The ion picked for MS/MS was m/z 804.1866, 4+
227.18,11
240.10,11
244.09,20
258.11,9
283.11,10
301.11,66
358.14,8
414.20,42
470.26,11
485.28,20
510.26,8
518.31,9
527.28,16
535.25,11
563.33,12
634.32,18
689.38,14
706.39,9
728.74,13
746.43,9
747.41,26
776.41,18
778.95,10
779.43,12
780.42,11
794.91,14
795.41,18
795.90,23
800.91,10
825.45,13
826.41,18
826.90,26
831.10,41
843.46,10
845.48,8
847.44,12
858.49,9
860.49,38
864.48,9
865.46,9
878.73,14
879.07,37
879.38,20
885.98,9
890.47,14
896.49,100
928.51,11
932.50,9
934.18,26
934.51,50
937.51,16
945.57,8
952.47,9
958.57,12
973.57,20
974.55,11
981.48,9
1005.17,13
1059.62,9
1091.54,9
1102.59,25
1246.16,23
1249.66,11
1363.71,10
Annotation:
y4: 518.31
y6 +LD: 746.43
y7 +V: 845.48
y8 +L: 958.57
y9 +T: 1059.62
y23²⁺: 1246.16
y23³⁺: 831.10
y25³⁺ +PV: 896.49
y26³⁺ +L: 934.18
b3 +DGQ: 301.11
b4 +I: 414.20
b5 +L: 527.28
b9: 934.51
y16-H2O²⁺: 847.44
b3-H2O: 283.11
b5-NH3: 510.26
b7-NH3: 706.39
ID: DGQILPVPNVVVRDVACGANHTLVLDSQKR
Estimated confidence: highly likely
PTMs: none
Mass error: +2.6 ppm
Bonds covered: 10 of 29
Protein: Protein RCC2 (RCC2, Q9P258)

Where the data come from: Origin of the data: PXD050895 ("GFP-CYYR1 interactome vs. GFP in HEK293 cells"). The material is from Homo sapiens. Sample conditions: strain: HEK293; material: cell lysate; extract: GFP-Trap affinity pull-down. Proteins were cut into peptides with trypsin. Fragmentation: HCD; instrument: Q Exactive HF-X.